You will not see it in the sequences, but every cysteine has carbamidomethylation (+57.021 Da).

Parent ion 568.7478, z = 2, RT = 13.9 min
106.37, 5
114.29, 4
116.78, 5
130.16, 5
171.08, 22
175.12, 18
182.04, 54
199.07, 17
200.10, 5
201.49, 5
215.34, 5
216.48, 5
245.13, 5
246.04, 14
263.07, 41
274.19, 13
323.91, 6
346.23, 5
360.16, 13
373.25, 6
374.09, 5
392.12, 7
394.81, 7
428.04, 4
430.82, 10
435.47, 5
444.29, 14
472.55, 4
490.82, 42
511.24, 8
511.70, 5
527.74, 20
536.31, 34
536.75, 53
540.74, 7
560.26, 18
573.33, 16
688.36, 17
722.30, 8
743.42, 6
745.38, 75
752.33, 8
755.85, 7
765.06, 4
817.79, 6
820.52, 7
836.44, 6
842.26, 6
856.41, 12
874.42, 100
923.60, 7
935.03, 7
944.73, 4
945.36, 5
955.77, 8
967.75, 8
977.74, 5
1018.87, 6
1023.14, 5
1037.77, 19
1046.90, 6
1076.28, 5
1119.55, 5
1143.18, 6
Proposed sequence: DM(ox)EGDEAVVR
Certainty: confident, 99%
Alternatives: nothing close
Monoisotopic mass: 1135.4816 Da
Protein's organism: Homo sapiens
Precursor neutral mass: 1135.481 Da
Residues whose order the peaks leave open: none
What each peak is:
175.12: y1
274.19: y2
373.25: y3
444.29: y4
573.33: y5
688.36: y6
745.38: y7
874.42: y8
511.24: y9 2+
263.07: b2
392.12: b3
856.41: y8-H2O
199.07: b2-CH4SO
536.75: precursor-CH4SO 2+

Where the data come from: The sample is from Homo sapiens. Note that fragmentation was by HCD.